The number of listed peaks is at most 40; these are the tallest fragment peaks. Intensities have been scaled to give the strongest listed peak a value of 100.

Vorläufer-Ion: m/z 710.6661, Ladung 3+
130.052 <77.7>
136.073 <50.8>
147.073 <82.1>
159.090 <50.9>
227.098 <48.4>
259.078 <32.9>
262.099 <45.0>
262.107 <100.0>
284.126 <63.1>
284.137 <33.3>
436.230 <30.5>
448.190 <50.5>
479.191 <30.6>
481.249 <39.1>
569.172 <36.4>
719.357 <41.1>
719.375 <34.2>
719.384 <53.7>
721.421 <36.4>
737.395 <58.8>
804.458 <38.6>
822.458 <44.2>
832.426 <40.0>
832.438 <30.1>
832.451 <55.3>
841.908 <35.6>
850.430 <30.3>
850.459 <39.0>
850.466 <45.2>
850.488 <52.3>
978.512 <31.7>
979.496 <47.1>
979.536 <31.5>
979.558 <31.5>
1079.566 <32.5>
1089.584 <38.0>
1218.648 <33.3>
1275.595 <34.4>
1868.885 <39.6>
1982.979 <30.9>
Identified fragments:
147.073 y1
262.107 y2
448.190 y3
227.098 b2
737.395 b6
850.459 b7
979.496 b8
841.908 b14^2
1868.885 b15
130.052 y1-17
1982.979 y16-18
436.230 b4-18
719.357 b6-18
832.451 b7-18
481.249 b8-18^2
1089.584 b9-18
1218.648 b10-18
1275.595 b11-18
284.126 internal EGP
721.421 internal PRAPWI
136.073 Y immonium
159.090 W immonium
Assignment: EPRAPWIEQEGPEYWDQ (high)
PTMs: none; Molecular formula: C97H132N24O31; Calculated mass: 2128.9490 Da; Backbone bonds with an ion: 7 of 16; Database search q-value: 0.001; From protein: HLA class I histocompatibility antigen, A alpha chain (HLA-A, P04439); Protein positions: 70-86; Order not shown by the fragments: E1-P2, R3-W6, Q9-Y14

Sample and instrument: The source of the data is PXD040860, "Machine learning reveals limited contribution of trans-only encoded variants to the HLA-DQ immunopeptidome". The material is from Homo sapiens. Sample conditions: run type: fraction series; strain: IHW09023; material: HLA-homozygous B lymphoblastoid cells; medium: RPMI with 15% fetal bovine serum and sodium pyruvate; extract: HLA-DQ-bound peptides (SPVL3 antibody affinity eluate); fraction: RP-HPLC fraction 24. No protease step here; the peptides were measured undigested. The experiment used TripleTOF 5600 as its mass spectrometer.